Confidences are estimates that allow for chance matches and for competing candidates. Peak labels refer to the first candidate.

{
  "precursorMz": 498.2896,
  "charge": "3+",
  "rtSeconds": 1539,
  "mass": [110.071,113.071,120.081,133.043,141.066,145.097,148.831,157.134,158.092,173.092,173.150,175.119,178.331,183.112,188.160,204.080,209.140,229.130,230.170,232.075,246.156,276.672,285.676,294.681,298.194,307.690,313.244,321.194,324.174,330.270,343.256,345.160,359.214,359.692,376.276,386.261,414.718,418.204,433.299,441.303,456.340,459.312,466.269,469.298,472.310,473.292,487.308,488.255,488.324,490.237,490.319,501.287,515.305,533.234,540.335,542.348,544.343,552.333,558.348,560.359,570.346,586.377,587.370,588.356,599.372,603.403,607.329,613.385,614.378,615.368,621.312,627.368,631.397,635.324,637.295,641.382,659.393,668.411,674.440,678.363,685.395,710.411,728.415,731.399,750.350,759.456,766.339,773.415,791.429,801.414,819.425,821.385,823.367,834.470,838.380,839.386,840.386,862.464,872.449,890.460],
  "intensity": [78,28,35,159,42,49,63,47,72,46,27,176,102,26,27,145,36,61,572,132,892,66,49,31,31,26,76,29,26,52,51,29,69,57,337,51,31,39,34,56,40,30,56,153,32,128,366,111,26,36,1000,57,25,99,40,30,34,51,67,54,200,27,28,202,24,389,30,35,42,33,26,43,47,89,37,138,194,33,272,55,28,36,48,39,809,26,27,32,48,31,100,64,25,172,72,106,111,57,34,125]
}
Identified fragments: y1 +K[TMT6plex] (376.28), y2 +N (490.32), y3 +I (603.40), y4 +A (674.44), y5 +C[Carbamidomethyl] (834.47), b2 +EK[TMT6plex] (487.31), b3 +T (588.36), b3 2+ (294.68), b4 +A (659.39), b5 +C[Carbamidomethyl] (819.43), b6 +A (890.46), y2-H2O (472.31), y2-NH3 (473.29), y3-NH3 (586.38), b2-H2O (469.30), b3-H2O (570.35), b3-H2O 2+ (285.68), b4-H2O (641.38), b4-H2O 2+ (321.19), b5-H2O (801.41), b6-H2O (872.45), a2 (459.31), a3 (560.36), a4 (631.40), a5 (791.43), a6 (862.46), int C[Carbamidomethyl]AI (345.16), imm. C(cam) (133.04), tag ion (230.17)
ID: EK[TMT6plex]TAC[Carbamidomethyl]AINK[TMT6plex] (very high)
PTMs: a TMT 6/10/11-plex tag on K2, carbamidomethylation on C5 and a TMT 6/10/11-plex tag on K9
Theoretical neutral mass: 1491.8485 Da
Matched intensity: 48%
Measured neutral mass: 1491.847 Da
Order not fixed by the main ion series: E1-K2

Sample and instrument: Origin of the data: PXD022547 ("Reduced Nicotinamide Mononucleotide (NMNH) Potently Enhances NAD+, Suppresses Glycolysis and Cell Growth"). Organism(s): Homo sapiens. Conditions of this sample: material: cultured cells. The enzyme used for digestion was trypsin. The instrument was Orbitrap Fusion Lumos, and the fragmentation method was HCD.